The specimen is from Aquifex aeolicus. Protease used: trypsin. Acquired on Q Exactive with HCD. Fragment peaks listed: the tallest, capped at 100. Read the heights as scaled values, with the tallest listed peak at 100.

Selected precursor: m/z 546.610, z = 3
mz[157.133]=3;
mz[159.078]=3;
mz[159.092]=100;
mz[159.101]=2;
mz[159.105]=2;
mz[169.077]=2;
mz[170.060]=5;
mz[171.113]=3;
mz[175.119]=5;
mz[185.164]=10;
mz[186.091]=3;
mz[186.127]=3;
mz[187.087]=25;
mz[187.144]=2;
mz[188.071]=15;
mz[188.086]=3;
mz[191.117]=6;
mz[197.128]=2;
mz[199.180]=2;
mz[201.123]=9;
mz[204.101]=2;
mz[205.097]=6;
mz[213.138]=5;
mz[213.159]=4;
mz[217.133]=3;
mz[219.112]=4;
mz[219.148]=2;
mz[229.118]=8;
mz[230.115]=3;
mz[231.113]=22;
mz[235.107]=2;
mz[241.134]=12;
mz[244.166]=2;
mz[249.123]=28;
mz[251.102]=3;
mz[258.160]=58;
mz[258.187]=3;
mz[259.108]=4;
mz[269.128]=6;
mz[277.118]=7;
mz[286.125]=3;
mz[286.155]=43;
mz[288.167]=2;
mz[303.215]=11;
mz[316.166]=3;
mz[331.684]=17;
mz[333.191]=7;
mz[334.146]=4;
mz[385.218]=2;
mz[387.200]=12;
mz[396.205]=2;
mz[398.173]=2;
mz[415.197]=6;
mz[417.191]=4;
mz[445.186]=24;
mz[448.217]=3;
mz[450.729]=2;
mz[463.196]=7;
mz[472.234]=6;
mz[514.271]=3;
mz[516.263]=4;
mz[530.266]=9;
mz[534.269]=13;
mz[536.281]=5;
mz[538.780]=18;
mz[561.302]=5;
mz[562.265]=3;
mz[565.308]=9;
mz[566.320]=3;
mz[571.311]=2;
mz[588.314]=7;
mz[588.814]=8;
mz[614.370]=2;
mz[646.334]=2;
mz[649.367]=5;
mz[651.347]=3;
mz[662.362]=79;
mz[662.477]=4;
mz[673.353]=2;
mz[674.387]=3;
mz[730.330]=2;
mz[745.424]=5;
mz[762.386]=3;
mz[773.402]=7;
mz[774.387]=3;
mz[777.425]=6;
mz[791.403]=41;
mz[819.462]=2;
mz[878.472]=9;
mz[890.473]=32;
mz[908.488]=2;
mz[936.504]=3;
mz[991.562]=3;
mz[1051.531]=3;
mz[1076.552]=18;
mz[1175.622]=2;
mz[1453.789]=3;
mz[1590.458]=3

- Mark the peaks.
  * 159.092 = Imm-W
* 201.123 = internal-VE-CO
* 229.118 = internal-VE
* 249.123 = a2
* 258.160 = internal-WV-CO
* 259.108 = b2-H2O
* 277.118 = b2
* 286.155 = internal-WV
* 303.215 = y2
* 331.684 = y5^2
* 387.200 = y6-H2O^2
* 396.205 = y6^2
* 415.197 = internal-WVE
* 445.186 = b3-H2O
* 463.196 = b3
* 472.234 = internal-WVW
* 530.266 = y8-NH3^2
* 534.269 = a4
* 538.780 = y8^2
* 562.265 = b4
* 565.308 = y4
* 588.314 = y9^2
* 588.814 = y9^2 iso1
* 662.362 = y5
* 730.330 = b5-H2O
* 791.403 = y6
* 890.473 = y7
* 1076.552 = y8
* 1175.622 = y9

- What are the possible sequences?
  EFWVWVEPFDRK, probability 99%
Apparently also in the isolation window: VLTQLFVDR [z=2] - y1 175.119, b2 213.159, y4 536.281, y5 649.367, y6 777.425, y7 878.472, y8 991.562